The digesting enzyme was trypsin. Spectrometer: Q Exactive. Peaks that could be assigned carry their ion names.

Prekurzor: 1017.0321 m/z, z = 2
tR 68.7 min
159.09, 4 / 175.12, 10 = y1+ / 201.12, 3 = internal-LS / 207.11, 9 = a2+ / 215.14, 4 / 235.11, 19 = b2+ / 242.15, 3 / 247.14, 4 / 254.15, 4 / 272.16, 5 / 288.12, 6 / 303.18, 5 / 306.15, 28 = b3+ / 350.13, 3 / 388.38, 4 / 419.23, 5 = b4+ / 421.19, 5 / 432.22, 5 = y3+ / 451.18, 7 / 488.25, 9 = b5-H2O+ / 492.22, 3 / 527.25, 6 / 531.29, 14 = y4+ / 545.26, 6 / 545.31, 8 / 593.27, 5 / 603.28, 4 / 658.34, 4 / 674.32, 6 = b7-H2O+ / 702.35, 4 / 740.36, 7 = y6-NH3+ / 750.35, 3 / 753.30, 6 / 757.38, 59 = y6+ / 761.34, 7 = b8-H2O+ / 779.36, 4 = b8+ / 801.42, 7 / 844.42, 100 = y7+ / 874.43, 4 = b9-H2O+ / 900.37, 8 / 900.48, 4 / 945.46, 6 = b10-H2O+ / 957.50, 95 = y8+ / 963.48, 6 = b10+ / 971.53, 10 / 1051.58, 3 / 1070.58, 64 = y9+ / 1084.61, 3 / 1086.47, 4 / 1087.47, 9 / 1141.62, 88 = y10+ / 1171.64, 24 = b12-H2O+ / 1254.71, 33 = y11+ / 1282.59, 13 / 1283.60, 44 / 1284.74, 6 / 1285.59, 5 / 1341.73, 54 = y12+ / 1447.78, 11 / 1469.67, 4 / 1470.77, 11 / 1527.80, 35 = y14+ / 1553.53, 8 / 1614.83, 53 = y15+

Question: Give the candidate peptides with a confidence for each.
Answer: SFALSGESLAILSPEVQER
Chance of being right: 0.98
Apparently also in the isolation window: ITGEYWPVSVFC(+57.02)TAC(+57.02)NK/2 at m/z 1016.47, with b2+ 215.14, b3+ 272.16, y3+ 421.19, y4+ 492.22, y5+ 593.27, b6+ 750.35, y6+ 753.30, y7+ 900.37, y9+ 1086.47, y11+ 1282.59